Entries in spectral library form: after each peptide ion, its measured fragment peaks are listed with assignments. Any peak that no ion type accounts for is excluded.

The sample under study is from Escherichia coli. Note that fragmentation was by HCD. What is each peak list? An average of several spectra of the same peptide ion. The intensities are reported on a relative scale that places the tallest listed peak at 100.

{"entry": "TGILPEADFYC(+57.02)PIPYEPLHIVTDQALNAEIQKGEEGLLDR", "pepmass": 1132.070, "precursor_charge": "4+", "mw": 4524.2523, "peak_mz": [272.160, 1524.782, 413.167, 175.119, 1016.860, 888.444, 298.140, 1381.345, 1629.843, 1087.240, 1330.203, 1100.065, 1140.575, 723.302, 560.234, 385.245, 1016.536, 573.336, 1156.607, 357.249, 1144.589, 1257.682, 159.076, 1050.530, 244.165, 1381.011, 887.135, 136.076, 1516.274, 1386.717, 1086.905, 324.101, 1225.134, 110.072, 120.081, 702.378, 471.172, 629.345, 133.043, 261.123, 1140.241, 737.360, 1457.767, 242.149, 233.129, 254.150, 842.948, 334.140, 348.202, 186.087, 1107.537, 1127.576, 729.382, 263.102, 797.400], "intensity": [100, 34, 29, 25, 24, 24, 19, 18, 16, 14, 14, 12, 12, 12, 11, 11, 10, 9, 8, 8, 8, 7, 7, 7, 7, 6, 6, 6, 6, 6, 5, 5, 5, 5, 5, 5, 5, 5, 5, 4, 4, 4, 4, 4, 4, 4, 4, 3, 2, 2, 2, 2, 2, 2, 2], "label": ["b(3)", "y(27)++", "int(PEAD)", "y(1)", "y(27)+++", "y(8)", "int(PEA)", "y(36)+++ isotope", "y(29)++", "y(29)+++ isotope", "y(24)++", "y(20)++", "y(30)+++ isotope", "int(PEADFY)", "int(PEADF)", "b(4)", "y(9)", "y(5)", "y(21)++", "a(4)", "y(10)", "y(11)", "b(2)", "y(19)++", "a(3)", "y(36)+++", "y(24)+++", "Imm-Y", "y(27)-NH3++", "y(12)", "y(29)+++", "int(YC(+57.02))", "y(22)++", "Imm-H", "Imm-F", "y(6)", "int(FYC(+57.02))", "y(11)++", "Imm-C(cam)", "int(PY)", "y(30)+++", "int(PYEPLH)", "y(13)", "int(IQ)", "int(PY-CO)", "b(3)-H2O", "y(15)++", "int(ADF)", "int(PLH)", "int(NA)", "b(10)", "p-H2O++++", "y(13)++", "int(DF)", "b(8)"]}
Match probability: 99%